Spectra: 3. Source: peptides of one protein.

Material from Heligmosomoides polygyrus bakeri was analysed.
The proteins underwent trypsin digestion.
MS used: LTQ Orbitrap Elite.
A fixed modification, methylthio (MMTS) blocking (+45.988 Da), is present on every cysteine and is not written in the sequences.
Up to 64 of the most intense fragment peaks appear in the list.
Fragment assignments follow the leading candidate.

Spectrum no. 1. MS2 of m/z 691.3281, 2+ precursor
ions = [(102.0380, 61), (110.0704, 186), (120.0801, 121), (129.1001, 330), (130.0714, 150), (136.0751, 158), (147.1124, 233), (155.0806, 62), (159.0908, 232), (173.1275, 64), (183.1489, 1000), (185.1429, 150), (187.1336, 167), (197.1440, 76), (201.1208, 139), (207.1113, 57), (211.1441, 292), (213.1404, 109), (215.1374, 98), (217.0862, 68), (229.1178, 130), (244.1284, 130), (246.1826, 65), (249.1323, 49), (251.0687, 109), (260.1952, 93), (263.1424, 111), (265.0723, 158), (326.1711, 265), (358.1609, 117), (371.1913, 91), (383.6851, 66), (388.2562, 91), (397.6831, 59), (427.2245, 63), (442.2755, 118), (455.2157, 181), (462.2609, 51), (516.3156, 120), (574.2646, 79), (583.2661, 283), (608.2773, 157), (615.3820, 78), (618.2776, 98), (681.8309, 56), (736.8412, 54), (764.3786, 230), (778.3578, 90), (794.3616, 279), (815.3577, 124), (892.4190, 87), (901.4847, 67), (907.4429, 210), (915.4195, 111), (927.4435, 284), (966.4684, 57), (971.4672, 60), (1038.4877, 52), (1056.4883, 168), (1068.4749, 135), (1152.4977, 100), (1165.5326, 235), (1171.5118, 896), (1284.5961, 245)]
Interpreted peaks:
y1: 147.1124
y2: 260.1952
y3: 388.2562
y4: 516.3156
y5: 615.3820
y6: 764.3786
y7: 927.4435
y8: 1056.4883
y9: 1171.5118
y10: 1284.5961
b2: 211.1441
b3: 326.1711
b4: 455.2157
b5: 618.2776
a2: 183.1489
ID internal: 229.1178
IDE internal: 358.1609
imm(Y): 136.0751
Ranking:
1. PIDEYCVQQLK (confidence 99%)

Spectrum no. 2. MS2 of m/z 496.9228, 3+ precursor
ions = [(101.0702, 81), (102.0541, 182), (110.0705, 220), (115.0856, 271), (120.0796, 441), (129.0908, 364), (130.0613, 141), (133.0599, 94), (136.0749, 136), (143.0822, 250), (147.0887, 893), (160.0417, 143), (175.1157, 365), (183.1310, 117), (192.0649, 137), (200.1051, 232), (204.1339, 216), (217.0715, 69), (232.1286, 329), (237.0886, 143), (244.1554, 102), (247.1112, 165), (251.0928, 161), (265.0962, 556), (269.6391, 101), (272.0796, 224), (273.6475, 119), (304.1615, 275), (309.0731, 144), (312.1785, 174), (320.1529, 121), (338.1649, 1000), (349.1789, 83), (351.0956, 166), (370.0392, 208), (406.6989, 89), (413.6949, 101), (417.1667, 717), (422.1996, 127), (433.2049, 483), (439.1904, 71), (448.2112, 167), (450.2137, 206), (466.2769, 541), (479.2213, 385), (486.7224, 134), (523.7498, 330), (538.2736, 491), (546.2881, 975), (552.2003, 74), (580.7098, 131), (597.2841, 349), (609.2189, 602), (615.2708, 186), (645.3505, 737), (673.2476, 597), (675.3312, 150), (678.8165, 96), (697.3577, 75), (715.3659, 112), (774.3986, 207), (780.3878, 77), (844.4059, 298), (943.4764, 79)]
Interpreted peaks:
y1: 175.1157
y2: 304.1615
y3: 433.2049
y4: 546.2881
y4(2+): 273.6475
y5: 645.3505
y6: 774.3986
b6: 715.3659
b7: 844.4059
b8: 943.4764
b5-NH3: 597.2841
b6-H2O: 697.3577
b6-H2O(2+): 349.1789
b7-H2O(2+): 413.6949
imm(Q): 101.0702
imm(E): 102.0541
Ranking:
1. IKEDQTEVLEER (confidence 99%)

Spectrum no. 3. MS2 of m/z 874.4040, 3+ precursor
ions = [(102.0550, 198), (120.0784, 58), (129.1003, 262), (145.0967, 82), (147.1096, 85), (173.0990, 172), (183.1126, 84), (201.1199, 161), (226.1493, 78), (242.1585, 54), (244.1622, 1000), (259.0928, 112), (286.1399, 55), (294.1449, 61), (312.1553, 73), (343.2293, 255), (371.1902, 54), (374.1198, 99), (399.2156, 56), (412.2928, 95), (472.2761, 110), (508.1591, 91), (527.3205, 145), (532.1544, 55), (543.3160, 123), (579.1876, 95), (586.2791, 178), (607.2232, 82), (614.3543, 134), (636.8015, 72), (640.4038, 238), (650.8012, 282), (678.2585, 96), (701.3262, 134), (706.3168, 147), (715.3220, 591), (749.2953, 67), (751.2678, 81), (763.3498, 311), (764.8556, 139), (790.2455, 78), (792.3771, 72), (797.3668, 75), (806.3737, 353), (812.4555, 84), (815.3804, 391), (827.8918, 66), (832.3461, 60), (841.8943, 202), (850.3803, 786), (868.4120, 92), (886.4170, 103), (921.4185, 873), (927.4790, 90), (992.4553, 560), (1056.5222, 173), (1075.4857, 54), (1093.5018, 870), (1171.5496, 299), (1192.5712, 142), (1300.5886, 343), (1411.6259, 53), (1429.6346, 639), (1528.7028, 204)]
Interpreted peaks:
y4: 472.2761
y5: 543.3160
y6: 614.3543
y7: 763.3498
y8: 850.3803
y9: 921.4185
y10: 992.4553
y11: 1093.5018
y12: 1192.5712
b4: 412.2928
b5: 527.3205
b6: 640.4038
b8: 812.4555
b9: 927.4790
b10: 1056.5222
b11: 1171.5496
b11(2+): 586.2791
b12: 1300.5886
b12(2+): 650.8012
b13: 1429.6346
b13(2+): 715.3220
b14: 1528.7028
b14(2+): 764.8556
b15(2+): 815.3804
b17(2+): 886.4170
b13-H2O: 1411.6259
b13-H2O(2+): 706.3168
b15-H2O(2+): 806.3737
b16-H2O(2+): 841.8943
EE internal: 259.0928
GLD internal: 286.1399
AAEV internal: 371.1902
EDE internal: 374.1198
imm(E): 102.0550
Ranking:
1. KLGLDIGDDEDEEVTAASCAAEVPK (confidence 99%)

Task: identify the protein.
Heat shock protein 90 (HPBE_LOCUS7885, A0A183FL08).

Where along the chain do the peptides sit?
IKEDQTEVLEER (183-194), PIDEYCVQQLK (503-513), KLGLDIGDDEDEEVTAASCAAEVPK (672-696).

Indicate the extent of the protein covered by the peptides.
7% coverage, from 48 of 711 residues.